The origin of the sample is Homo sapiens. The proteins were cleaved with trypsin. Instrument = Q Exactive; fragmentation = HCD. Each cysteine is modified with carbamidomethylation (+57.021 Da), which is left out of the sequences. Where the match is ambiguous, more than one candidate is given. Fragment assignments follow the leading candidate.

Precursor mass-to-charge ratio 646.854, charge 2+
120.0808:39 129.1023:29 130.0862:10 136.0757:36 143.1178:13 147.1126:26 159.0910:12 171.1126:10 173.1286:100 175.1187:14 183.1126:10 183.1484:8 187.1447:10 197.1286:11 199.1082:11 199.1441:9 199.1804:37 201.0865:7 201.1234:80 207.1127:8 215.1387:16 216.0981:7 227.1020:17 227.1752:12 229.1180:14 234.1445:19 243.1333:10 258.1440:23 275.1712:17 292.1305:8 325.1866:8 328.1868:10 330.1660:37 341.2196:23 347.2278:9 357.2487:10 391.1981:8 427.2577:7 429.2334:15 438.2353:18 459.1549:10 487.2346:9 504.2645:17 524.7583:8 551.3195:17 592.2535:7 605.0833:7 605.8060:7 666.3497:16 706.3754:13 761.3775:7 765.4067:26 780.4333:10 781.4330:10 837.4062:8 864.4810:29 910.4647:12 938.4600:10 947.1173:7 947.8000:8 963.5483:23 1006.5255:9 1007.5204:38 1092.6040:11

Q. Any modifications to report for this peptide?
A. No, none.

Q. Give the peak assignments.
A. 147.1126 = y(1) | 275.1712 = y(2) | 438.2353 = y(3) | 551.3195 = y(4) | 666.3497 = y(5) | 765.4067 = y(6) | 864.4810 = y(7) | 963.5483 = y(8) | 1092.6040 = y(9) | 201.1234 = b(2) | 330.1660 = b(3) | 429.2334 = b(4) | 129.1023 = y(1)-H2O | 130.0862 = y(1)-NH3 | 258.1440 = y(2)-NH3 | 183.1126 = b(2)-H2O | 173.1286 = a(2) | 199.1441 = internal VV | 215.1387 = internal LE-CO | 229.1180 = internal EV | 243.1333 = internal LE | 292.1305 = internal YQ | 328.1868 = internal EVV | 427.2577 = internal EVVV | 136.0757 = Y immonium

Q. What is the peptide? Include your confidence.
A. SLEVVVDLYQK
Certainty: high, 90%